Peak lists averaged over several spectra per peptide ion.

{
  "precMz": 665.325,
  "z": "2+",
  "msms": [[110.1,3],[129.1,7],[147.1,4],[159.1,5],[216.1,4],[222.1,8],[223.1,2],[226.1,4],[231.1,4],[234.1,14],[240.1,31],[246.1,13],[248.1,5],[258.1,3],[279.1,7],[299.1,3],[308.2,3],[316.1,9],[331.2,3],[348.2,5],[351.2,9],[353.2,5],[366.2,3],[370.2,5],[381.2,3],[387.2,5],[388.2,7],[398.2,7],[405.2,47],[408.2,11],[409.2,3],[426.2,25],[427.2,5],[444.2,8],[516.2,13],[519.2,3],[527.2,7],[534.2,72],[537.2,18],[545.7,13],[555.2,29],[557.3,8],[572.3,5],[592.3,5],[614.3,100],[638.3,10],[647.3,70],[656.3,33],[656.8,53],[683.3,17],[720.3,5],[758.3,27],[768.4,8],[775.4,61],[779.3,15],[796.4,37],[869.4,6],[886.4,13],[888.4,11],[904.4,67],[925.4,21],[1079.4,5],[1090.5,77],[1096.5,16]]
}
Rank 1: Q[Gln->pyro-Glu]KWEQIEGNSK
Confidence: 99%
Also possible: none in contention
Formula: C58H88N16O20
Theoretical neutral mass: 1328.6361 Da
Explained intensity: 72%
Annotated peaks: 1090.5 (y9), 534.2 (y5), 647.3 (y6), 904.4 (y8), 775.4 (y7), 405.2 (y4), 796.4 (b6), 656.3 (prec-H2O++), 240.1 (b2), 555.2 (b4), 758.3 (y7-NH3), 426.2 (b3), 925.4 (b7), 537.2 (b4-H2O), 683.3 (b5), 1096.5 (b9), 779.3 (b6-NH3), 234.1 (y2), 886.4 (y8-H2O), 516.2 (y5-H2O), 545.7 (y9++), 408.2 (b3-H2O), 222.1 (b2-H2O), 768.4 (a6), 527.2 (a4), 129.1 (y1-H2O), 398.2 (a3), 348.2 (y3), 1079.4 (b9-NH3), 159.1 (immonium W), 387.2 (y4-H2O), 427.2 (b3 iso1), 216.1 (y2-H2O), 147.1 (y1), 331.2 (y3-NH3)

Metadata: Species: Rattus norvegicus. Precursor fragmentation: CID. Fragment tolerance: 0.5 m/z.